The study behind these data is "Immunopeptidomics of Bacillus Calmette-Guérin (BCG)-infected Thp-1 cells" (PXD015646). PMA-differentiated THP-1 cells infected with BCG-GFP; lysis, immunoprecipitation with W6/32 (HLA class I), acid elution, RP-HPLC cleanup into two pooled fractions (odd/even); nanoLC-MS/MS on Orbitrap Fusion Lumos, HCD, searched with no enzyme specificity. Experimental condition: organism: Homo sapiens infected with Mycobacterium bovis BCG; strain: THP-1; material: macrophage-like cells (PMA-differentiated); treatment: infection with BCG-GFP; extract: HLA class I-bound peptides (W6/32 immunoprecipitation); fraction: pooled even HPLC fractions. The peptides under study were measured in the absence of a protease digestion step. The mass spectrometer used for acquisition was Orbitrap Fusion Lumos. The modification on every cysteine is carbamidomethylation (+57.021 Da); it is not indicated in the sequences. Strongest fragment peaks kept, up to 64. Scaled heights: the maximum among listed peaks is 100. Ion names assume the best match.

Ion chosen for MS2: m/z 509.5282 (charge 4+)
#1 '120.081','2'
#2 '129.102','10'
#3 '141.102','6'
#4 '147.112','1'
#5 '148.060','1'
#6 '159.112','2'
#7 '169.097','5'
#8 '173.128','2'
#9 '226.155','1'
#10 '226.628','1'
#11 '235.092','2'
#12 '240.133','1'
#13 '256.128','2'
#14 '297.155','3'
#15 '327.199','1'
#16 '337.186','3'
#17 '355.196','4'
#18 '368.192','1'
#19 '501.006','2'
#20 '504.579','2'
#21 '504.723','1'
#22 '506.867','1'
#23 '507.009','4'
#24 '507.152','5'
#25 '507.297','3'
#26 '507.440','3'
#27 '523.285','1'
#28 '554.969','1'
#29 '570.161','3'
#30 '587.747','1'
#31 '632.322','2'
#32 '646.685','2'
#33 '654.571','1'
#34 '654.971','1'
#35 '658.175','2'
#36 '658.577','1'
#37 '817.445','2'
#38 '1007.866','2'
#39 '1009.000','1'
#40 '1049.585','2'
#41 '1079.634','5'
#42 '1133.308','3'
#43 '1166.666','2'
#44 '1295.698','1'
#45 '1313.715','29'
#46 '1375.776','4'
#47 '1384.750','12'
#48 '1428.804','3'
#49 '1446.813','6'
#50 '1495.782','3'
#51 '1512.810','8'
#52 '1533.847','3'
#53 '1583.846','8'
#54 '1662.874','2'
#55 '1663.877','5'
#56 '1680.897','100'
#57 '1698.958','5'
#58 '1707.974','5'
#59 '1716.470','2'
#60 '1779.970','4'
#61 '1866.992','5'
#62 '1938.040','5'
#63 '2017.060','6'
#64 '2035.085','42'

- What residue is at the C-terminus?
  Glutamate [E].

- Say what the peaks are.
  148.060 y1 +E, 235.092 y2 +S, 632.322 y6, 1313.715 y12, 1384.750 y13 +A, 1512.810 y14 +Q, 1583.846 y15 +A, 1680.897 y16 +P, 1779.970 y17 +V, 1866.992 y18 +S, 1938.040 y19 +A, 646.685 y19^3, 169.097 b2 +PA, 256.128 b3 +S, 355.196 b4 +V, 523.285 b6 +PA, 1295.698 y12-H2O, 1495.782 y14-NH3, 1662.874 y16-H2O, 1663.877 y16-NH3, 337.186 b4-H2O, 141.102 a2, 327.199 a4, 2035.085 parent, 226.155 int PK, 297.155 int PAQ, 368.192 int PAQA

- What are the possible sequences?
  PASVPAQAPKRTQAPTKASE
P(correct): 0.99

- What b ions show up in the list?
  b2, b3, b4 and b6.